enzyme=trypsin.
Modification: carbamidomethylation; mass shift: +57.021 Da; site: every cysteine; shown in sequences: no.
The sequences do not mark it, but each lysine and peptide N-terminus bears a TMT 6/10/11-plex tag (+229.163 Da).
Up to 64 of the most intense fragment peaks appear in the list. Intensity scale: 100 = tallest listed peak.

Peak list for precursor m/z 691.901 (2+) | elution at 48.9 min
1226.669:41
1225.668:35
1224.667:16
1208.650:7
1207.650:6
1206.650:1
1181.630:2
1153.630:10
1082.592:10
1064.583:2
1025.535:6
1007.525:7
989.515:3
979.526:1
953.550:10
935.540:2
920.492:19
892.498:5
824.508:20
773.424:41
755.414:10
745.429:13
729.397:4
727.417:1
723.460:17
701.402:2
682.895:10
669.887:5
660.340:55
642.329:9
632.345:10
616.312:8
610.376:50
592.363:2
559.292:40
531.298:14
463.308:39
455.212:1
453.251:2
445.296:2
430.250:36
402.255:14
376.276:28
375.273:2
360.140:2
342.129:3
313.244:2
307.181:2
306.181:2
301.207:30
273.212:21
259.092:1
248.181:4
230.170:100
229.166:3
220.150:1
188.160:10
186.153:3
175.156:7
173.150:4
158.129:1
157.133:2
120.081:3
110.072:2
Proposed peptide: AEETIFSK (99%)
PTMs: only the fixed ones
Elemental formula: C57[13C]8H105N11[15N]2O19
Calculated mass: 1381.7859 Da
Intensity explained: 77%
Backbone bonds with an ion: 7 of 7
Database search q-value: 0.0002
Precursor neutral mass: 1381.787 Da
Order taken from the database: none
Ions assigned: 120.08 -> immonium F; 230.17 -> whole tag; 259.09 -> internal-EE; 273.21 -> a_1; 301.21 -> b_1; 342.13 -> internal-EET-H2O; 360.14 -> internal-EET; 376.28 -> y_1; 402.26 -> a_2; 430.25 -> b_2; 445.30 -> y_2-H2O; 463.31 -> y_2; 531.30 -> a_3; 559.29 -> b_3; 592.36 -> y_3-H2O; 610.38 -> y_3; 632.35 -> a_4; 642.33 -> b_4-H2O; 660.34 -> b_4; 682.90 -> precursor-H2O²⁺; 723.46 -> y_4; 745.43 -> a_5; 755.41 -> b_5-H2O; 773.42 -> b_5; 824.51 -> y_5; 892.50 -> a_6; 920.49 -> b_6; 935.54 -> y_6-H2O; 953.55 -> y_6; 979.53 -> a_7; 989.52 -> b_7-H2O; 1007.53 -> b_7; 1064.58 -> y_7-H2O; 1082.59 -> y_7